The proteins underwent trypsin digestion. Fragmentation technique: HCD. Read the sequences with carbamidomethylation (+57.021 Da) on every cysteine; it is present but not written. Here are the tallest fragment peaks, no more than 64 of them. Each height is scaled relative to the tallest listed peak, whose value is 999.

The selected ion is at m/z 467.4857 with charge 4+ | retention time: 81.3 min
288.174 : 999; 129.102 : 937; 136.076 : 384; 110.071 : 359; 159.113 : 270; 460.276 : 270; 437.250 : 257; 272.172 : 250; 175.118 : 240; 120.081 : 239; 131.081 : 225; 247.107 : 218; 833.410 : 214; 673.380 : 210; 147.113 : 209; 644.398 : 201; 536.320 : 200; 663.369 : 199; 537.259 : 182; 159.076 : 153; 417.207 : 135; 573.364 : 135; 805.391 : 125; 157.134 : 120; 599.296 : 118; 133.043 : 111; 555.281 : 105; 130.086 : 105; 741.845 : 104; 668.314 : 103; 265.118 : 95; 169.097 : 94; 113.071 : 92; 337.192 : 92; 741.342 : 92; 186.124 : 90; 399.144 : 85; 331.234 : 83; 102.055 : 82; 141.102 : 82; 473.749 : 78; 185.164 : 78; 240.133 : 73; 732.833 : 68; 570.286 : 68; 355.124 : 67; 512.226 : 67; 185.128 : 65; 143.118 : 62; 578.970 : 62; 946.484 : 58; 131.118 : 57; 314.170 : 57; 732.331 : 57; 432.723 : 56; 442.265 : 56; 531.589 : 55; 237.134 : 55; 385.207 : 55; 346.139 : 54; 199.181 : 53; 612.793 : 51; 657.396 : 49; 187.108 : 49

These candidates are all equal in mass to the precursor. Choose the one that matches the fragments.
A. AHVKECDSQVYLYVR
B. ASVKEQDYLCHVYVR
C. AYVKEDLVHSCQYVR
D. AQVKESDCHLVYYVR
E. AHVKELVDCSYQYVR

B = ASVKEQDYLCHVYVR.

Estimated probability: 0.99
Labelled peaks:
- 136.076: Imm-Y
- 110.071: Imm-H
- 437.250: y3+
- 175.118: y1+
- 131.081: a2+
- 833.410: y6+
- 673.380: y5+
- 536.320: y4+
- 537.259: y12+++
- 159.076: b2+
- 417.207: y6++
- 805.391: y12++
- 599.296: y14+++
- 133.043: Imm-C(cam)
- 555.281: y8++
- 741.845: y11++ isotope
- 668.314: y10-NH3++
- 337.192: y5++
- 741.342: y11++
- 102.055: Imm-E
- 473.749: y7++
- 240.133: b3-H2O+
- 732.833: y11-NH3++
- 570.286: y13+++
- 946.484: y7+
- 732.331: y11-H2O++
- 612.793: y9++